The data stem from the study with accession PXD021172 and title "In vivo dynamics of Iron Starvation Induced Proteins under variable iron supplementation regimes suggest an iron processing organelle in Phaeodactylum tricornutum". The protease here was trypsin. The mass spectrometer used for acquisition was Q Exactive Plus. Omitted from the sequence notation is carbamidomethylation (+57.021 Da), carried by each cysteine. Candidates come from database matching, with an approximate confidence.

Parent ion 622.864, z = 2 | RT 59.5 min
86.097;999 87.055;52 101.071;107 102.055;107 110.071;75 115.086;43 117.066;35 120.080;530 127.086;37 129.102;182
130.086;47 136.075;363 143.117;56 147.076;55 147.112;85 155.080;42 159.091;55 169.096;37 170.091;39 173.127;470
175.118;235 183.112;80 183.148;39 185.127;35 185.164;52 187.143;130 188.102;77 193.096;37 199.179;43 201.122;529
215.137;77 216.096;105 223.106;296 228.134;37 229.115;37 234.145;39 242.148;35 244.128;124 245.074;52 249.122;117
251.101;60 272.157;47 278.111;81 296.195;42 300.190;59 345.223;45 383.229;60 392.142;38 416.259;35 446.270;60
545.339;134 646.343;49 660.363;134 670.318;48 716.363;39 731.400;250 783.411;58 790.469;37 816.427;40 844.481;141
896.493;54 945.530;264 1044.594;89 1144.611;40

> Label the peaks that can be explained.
[(175.118, "y1"), (446.270, "y4"), (545.339, "y5"), (660.363, "y6"), (731.400, "y7"), (844.481, "y8"), (945.530, "y9"), (1044.594, "y10"), (201.122, "b2"), (300.190, "b3"), (183.112, "b2-H2O"), (383.229, "b4-H2O"), (173.127, "a2"), (185.127, "int. LA"), (187.143, "int. TL-CO"), (215.137, "int. TL"), (272.157, "int. VTA"), (86.097, "imm L/I")]

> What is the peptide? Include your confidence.
SLVTLADVVTAR
Confidence: 98%